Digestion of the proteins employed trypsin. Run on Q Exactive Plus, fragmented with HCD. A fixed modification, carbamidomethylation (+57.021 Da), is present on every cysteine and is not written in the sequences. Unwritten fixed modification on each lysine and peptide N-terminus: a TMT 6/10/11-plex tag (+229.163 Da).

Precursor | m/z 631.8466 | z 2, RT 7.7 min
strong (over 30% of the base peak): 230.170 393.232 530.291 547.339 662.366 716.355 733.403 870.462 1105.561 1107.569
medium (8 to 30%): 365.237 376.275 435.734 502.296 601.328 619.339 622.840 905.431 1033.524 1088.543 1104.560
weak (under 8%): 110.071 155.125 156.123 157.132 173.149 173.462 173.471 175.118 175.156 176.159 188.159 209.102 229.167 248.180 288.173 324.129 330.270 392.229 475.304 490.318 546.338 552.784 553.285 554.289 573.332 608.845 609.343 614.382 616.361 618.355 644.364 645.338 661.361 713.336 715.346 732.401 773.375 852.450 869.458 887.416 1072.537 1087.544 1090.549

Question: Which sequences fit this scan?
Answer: YHAN[Deamidated]GNK
P(correct): 99%

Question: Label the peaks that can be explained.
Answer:
imm. H 110.071
internal-HA 209.102
cleaved tag 230.170
internal-HAN[Deamidated] 324.129
a1 365.237
y1 376.275
b1 393.232
y6^2 435.734
y2 490.318
a2 502.296
b2 530.291
y3 547.339
a3 573.332
b3 601.328
precursor-H2O^2 622.840
y4-NH3 645.338
y4 662.366
b4 716.355
y5 733.403
b5 773.375
y6 870.462
b6 887.416

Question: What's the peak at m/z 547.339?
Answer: The ion at m/z 547.339 is y3, corresponding to the last 3 residues (GNK), charge 1+.

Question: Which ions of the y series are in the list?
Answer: y1, y2, y3, y4, y5 and y6.

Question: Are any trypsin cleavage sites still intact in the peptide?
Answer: It has none.

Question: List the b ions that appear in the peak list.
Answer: b1, b2, b3, b4, b5 and b6.